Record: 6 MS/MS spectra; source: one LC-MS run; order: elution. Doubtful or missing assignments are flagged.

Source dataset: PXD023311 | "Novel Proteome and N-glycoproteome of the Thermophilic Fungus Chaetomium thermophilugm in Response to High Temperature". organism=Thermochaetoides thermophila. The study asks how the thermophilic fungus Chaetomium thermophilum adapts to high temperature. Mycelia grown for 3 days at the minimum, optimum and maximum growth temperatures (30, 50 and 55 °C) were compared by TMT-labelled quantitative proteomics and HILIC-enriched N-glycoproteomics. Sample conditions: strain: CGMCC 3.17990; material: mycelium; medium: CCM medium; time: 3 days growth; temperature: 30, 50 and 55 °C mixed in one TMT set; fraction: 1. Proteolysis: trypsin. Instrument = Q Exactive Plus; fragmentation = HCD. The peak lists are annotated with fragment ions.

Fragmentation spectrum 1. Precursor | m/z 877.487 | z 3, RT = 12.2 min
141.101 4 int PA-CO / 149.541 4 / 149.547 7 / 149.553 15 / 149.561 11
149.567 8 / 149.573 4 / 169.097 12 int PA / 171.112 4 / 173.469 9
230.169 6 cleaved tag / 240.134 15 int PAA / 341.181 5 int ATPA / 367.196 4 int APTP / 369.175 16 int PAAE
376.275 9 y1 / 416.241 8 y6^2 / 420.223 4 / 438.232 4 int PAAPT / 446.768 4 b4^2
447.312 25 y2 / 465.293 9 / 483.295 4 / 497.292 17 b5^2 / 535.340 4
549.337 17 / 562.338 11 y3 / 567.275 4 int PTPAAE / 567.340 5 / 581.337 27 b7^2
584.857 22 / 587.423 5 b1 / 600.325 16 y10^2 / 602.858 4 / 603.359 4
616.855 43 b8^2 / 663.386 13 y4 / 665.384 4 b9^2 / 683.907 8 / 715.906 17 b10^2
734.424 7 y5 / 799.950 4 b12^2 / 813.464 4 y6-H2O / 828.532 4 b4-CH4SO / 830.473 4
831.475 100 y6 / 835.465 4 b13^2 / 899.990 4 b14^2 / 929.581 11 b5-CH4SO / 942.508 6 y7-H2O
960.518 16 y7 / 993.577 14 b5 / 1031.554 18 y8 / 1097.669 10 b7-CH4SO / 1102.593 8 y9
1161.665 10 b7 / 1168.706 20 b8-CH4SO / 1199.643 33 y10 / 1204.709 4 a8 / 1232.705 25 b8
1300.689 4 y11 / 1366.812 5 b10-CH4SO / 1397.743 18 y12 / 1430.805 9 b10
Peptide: [TMT6plex]-K[TMT6plex]SM[Oxidation]ATPAAPTPAAEPATDAK[TMT6plex] selected as M+1
Est. probability: 99%
Modified residues: a TMT 6/10/11-plex tag on the N-terminus, a TMT 6/10/11-plex tag on K1, oxidation on M3 and a TMT 6/10/11-plex tag on K20
Theoretical neutral mass: 2628.4401 Da
Backbone bonds with an ion: 16 of 19
Species: Chaetomium thermophilum

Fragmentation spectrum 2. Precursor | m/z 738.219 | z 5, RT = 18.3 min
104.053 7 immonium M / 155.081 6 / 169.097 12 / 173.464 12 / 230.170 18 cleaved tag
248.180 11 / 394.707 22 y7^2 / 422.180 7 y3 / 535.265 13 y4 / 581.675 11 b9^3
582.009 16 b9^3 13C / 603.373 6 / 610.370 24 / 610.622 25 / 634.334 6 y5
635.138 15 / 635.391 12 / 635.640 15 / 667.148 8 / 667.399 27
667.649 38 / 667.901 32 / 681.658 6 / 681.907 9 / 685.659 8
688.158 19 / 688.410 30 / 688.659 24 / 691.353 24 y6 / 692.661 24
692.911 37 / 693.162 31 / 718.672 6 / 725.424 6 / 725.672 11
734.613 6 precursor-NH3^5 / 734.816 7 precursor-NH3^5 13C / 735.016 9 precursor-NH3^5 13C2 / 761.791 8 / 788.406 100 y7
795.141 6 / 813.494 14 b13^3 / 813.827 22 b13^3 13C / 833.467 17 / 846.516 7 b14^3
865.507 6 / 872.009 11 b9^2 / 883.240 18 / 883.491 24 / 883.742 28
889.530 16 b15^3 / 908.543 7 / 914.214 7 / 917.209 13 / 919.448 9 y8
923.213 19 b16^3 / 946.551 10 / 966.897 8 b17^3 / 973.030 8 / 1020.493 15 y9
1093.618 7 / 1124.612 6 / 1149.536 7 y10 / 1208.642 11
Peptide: [TMT6plex]-K[TMT6plex]FHAAQK[TMT6plex]EDK[TMT6plex]PLQVETMPGVLC[Carbamidomethyl]SR selected as M+1
Est. probability: 85%
Alternatives: none of these, probability 15%
Modified residues: a TMT 6/10/11-plex tag on the N-terminus, a TMT 6/10/11-plex tag on K1, a TMT 6/10/11-plex tag on K7, a TMT 6/10/11-plex tag on K10 and carbamidomethylation on C22
Theoretical neutral mass: 3685.0619 Da
Backbone bonds with an ion: 10 of 23
Species: Chaetomium thermophilum

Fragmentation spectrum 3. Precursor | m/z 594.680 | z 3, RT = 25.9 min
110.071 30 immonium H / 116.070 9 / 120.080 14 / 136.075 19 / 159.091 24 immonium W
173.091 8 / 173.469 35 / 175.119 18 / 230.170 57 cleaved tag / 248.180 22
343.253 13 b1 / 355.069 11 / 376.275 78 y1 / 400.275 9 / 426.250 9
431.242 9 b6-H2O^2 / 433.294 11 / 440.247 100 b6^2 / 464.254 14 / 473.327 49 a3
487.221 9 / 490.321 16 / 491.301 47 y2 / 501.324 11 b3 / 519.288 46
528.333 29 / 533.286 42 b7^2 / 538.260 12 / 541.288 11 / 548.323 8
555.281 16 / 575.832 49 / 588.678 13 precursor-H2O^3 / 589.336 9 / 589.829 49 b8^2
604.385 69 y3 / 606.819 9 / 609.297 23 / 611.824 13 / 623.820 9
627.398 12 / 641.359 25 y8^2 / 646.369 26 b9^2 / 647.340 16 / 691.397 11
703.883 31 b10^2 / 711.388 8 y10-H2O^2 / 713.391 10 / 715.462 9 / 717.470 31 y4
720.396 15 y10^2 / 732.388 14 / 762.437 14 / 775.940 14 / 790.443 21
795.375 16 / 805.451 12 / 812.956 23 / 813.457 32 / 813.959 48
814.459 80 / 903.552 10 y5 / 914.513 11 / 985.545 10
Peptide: [TMT6plex]-LSAPSH[Carbamidomethyl]WLLDK[TMT6plex]
Est. probability: 70%
Alternatives: none of these, probability 30%

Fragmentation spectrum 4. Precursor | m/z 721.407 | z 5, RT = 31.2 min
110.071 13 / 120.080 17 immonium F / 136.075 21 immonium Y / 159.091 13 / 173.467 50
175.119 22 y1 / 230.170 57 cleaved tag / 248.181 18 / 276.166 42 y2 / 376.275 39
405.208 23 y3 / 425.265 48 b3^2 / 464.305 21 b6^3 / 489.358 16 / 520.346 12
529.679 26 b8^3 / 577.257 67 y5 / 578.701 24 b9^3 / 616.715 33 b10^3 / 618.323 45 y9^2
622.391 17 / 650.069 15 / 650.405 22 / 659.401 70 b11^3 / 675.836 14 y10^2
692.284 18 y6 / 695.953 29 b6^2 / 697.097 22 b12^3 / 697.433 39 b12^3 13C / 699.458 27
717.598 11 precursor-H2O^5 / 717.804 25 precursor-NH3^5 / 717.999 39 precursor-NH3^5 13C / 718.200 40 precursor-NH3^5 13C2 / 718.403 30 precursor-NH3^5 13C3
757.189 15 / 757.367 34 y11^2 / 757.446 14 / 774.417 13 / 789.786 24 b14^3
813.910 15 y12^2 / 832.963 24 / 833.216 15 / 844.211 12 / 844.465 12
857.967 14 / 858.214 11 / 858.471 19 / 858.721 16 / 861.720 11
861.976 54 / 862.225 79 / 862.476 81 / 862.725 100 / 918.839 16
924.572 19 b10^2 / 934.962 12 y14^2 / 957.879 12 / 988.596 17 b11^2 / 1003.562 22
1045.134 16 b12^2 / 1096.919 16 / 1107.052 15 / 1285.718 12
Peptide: [TMT6plex]-FK[TMT6plex]DALK[TMT6plex]PVFNQLYDSVK[TMT6plex]N[Deamidated]GDETR selected as M+1
Est. probability: 90%
Modified residues: a TMT 6/10/11-plex tag on the N-terminus, a TMT 6/10/11-plex tag on K2, a TMT 6/10/11-plex tag on K6, a TMT 6/10/11-plex tag on K17 and deamidation on N18
Theoretical neutral mass: 3600.9963 Da
Backbone bonds with an ion: 14 of 22
Species: Chaetomium thermophilum

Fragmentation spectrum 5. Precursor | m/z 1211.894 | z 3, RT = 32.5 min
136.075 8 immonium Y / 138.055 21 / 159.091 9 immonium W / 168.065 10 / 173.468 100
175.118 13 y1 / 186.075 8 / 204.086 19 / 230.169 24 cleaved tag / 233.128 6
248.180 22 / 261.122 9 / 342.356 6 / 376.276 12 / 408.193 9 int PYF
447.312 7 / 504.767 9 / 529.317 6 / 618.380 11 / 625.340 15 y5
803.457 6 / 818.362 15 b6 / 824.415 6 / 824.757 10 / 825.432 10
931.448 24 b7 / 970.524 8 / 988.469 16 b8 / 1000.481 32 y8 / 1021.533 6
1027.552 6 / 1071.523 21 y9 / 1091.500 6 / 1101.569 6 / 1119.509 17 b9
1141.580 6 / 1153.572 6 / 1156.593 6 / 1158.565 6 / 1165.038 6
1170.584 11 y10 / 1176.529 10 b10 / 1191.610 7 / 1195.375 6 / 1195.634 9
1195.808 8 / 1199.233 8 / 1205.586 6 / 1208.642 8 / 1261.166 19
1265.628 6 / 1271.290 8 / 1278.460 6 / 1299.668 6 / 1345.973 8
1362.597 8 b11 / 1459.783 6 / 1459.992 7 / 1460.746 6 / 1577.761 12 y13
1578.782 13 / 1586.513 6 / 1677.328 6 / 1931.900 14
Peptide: [TMT6plex]-GC[Carbamidomethyl]NEGALGMGWGSGTVEYPYFVAPYDALHER selected as M+1
Est. probability: 90%
Modified residues: a TMT 6/10/11-plex tag on the N-terminus and carbamidomethylation on C2
Theoretical neutral mass: 3631.6703 Da
Backbone bonds with an ion: 12 of 30
Species: Chaetomium thermophilum

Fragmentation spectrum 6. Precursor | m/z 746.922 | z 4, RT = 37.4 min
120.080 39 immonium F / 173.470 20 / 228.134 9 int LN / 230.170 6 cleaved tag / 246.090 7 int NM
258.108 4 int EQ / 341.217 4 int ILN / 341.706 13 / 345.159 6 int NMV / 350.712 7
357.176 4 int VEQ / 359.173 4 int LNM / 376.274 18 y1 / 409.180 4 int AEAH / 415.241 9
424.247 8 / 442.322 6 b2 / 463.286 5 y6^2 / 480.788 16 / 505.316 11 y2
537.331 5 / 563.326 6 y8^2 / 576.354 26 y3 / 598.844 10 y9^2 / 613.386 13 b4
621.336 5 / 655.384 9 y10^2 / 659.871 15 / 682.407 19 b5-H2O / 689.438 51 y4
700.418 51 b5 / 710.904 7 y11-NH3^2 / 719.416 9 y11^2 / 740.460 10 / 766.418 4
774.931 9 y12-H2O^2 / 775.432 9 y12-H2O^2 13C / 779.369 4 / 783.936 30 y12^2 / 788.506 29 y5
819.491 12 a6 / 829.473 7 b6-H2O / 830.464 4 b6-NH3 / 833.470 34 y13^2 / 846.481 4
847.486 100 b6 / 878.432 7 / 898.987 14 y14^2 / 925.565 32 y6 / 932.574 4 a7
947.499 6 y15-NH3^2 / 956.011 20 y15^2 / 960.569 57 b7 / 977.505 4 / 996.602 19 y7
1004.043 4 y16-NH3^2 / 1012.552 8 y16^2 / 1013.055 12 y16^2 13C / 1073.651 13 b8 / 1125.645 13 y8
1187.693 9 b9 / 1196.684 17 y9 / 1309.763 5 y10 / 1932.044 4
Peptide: [TMT6plex]-LVGNSFILNMVEQLAEAHVLAEK[TMT6plex] selected as M+1
Est. probability: 99%
Modified residues: a TMT 6/10/11-plex tag on the N-terminus and a TMT 6/10/11-plex tag on K23
Theoretical neutral mass: 2982.6618 Da
Backbone bonds with an ion: 20 of 22
Species: Chaetomium thermophilum